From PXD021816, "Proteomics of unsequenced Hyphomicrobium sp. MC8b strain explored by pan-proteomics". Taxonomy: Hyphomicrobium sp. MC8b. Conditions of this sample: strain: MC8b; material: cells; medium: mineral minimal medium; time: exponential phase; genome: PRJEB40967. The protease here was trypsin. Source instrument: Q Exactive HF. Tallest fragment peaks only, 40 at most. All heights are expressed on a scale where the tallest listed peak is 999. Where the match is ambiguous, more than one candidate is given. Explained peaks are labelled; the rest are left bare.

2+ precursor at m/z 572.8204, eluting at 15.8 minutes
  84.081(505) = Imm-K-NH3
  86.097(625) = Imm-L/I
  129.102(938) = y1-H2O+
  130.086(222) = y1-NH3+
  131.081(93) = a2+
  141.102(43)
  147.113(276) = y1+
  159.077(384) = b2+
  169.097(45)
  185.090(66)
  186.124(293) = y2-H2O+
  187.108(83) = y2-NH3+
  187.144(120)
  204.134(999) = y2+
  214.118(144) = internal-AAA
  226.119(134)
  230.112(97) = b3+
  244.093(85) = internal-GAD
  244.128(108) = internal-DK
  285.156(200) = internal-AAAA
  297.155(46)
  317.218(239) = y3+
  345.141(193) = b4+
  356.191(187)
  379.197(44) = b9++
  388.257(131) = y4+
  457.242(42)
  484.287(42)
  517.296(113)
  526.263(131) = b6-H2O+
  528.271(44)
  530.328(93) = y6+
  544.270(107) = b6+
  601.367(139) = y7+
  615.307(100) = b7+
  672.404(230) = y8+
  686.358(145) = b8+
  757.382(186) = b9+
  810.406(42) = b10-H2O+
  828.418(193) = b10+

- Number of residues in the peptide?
  13 residues.

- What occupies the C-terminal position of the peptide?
  Lysine [K].

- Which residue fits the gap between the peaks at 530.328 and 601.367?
  That is a gap of 71.039, so it matches alanine (A) (residue mass 71.037).

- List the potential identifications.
  TGADKAAAAAIGK - near certain

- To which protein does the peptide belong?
  Large ribosomal subunit protein uL18 (rplR, A0A1I7NCS4, Hyphomicrobium facile), residues 67 to 79.